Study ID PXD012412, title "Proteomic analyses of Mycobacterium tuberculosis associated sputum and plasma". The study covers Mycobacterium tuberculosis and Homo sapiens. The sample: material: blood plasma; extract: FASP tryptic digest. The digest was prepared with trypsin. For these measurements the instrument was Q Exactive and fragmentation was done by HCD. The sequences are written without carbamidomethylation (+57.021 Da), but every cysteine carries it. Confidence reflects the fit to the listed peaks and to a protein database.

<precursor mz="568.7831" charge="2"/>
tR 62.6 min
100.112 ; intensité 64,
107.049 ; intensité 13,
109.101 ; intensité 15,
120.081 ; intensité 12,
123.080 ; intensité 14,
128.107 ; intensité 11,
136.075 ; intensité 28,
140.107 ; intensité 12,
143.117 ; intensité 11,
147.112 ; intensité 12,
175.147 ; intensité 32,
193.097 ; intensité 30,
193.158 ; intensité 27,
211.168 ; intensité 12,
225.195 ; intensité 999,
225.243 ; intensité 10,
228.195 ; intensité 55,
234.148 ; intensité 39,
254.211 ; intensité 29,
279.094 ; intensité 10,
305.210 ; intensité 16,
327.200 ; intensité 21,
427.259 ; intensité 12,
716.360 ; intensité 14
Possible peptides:
1. GYSIFSYATK (prob. 60%)
Measured neutral mass: 1135.552 Da
Peak identities: 120.08 is imm(F), 136.08 is imm(Y), 147.11 is y1, 193.10 is a2, 716.36 is y6